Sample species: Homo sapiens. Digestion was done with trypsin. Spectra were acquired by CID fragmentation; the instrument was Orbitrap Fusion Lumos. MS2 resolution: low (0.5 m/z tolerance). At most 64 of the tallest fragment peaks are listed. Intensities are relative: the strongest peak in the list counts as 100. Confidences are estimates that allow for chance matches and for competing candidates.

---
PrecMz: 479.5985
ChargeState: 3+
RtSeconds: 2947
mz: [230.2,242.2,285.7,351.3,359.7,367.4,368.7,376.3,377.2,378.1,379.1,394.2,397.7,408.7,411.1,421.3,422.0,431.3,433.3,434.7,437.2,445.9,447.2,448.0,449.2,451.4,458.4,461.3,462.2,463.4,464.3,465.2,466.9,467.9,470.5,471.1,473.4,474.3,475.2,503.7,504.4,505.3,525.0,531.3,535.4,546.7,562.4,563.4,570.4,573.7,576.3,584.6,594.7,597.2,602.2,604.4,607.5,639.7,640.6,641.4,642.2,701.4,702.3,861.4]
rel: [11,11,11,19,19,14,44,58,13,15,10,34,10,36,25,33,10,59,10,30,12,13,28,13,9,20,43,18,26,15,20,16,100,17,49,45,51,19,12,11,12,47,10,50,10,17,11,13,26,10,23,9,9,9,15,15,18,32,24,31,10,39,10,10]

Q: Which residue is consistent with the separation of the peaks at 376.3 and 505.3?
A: Delta = 129.0; match: glutamate (E) (residue mass 129.0).

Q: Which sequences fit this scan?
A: [TMT6plex]-DSIGVC[Carbamidomethyl]AEK[TMT6plex]
Match confidence: almost certain
Not ruled out: none found

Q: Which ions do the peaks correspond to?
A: {"466.9": "b7++", "431.3": "b6++", "376.3": "y1", "531.3": "b8++", "505.3": "y2", "368.7": "y4++", "701.4": "b5", "576.3": "y3", "351.3": "b5++", "546.7": "y8++", "602.2": "b4", "377.2": "y1 isotope", "861.4": "b6", "702.3": "b5 isotope"}

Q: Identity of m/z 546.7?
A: m/z: 546.7 | Ion: y8++ | Description: the last 8 residues (SIGVCAEK), charge 2+

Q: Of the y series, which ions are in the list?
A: y1, y2, y3, y4 and y8.

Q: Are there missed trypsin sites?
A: No, none.